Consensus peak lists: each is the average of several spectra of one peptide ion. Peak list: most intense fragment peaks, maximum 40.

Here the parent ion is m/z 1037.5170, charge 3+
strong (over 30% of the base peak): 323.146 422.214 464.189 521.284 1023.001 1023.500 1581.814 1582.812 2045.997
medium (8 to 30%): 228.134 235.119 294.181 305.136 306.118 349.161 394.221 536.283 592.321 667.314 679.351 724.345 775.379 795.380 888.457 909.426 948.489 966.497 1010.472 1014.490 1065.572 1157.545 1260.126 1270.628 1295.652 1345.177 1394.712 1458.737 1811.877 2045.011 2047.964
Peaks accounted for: b3+ 323.146; b4+ 422.214; y18++ 1023.500; y14+ isotope 1582.812; b5+ 521.284; y14+ 1581.814; y18+ 2045.997; b11+ 1065.572; int(PH) 235.119; y10+ 1157.545; b6+ 592.321; y24++ 1295.652; y9+ 1010.472; b26++ 1345.177; b3-H2O+ 305.136; y7+ 795.380; y11+ 1270.628; y6+ 724.345; y5+ 667.314; b10-H2O+ 948.489; y2+ 294.181; y26++ 1394.712; y8+ 909.426; y4+ 536.283; b10+ 966.497; int(QV) 228.134; y16+ 1811.877; y27++ 1458.737; y23++ 1260.126; y18-H2O++ 1014.490; b3-NH3+ 306.118; b7+ 679.351; a4+ 394.221
ID: GHQVVASSSLVPHN(deam)DPTLLFTNAGMNQFK
Estimated confidence: almost certain
Share of listed intensity explained: 84% | Backbone bonds with an ion: 20 of 28 | Protein's organism: Escherichia coli | Stretches of unproven order: G1-H2, S8-L10, P12-H13, N14-D15, P16-L18, F28-K29

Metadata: The sample analysed here came from Escherichia coli. The data were collected using HCD fragmentation.